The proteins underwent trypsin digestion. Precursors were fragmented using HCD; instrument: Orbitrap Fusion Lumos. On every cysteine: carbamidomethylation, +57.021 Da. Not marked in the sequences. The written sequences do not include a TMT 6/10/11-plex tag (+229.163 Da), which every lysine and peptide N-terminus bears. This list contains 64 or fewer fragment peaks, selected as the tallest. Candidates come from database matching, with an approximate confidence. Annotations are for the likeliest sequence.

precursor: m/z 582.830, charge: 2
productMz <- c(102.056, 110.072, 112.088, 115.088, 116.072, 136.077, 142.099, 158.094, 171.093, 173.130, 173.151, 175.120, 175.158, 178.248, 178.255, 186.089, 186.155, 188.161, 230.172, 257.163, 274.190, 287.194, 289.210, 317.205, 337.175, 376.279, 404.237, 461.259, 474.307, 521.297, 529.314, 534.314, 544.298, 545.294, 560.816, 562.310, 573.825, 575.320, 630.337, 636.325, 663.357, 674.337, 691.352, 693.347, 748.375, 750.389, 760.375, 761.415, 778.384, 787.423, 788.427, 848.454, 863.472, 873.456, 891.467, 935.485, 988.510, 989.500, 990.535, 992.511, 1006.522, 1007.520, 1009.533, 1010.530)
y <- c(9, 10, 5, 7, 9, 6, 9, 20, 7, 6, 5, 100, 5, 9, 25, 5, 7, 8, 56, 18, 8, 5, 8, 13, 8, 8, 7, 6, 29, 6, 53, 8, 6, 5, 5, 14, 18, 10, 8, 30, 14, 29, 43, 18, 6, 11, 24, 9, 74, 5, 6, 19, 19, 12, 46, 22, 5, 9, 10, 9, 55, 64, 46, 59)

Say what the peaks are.
  175.120 y1
  274.190 y2
  474.307 y4
  761.415 y7
  848.454 y8
  317.205 b1
  404.237 b2
  461.259 b3
  562.310 b4
  691.352 b5
  778.384 b6
  891.467 b7
  990.535 b8
  158.094 y1-NH3
  257.163 y2-NH3
  544.298 b4-H2O
  760.375 b6-H2O
  873.456 b7-H2O
  289.210 a1
  534.314 a4
  663.357 a5
  750.389 a6
  863.472 a7
  573.825 precursor-H2O²⁺
  102.056 E immonium
  112.088 R-NH3 immonium
  230.172 whole tag

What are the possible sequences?
1) SSGTESLVR [near certain]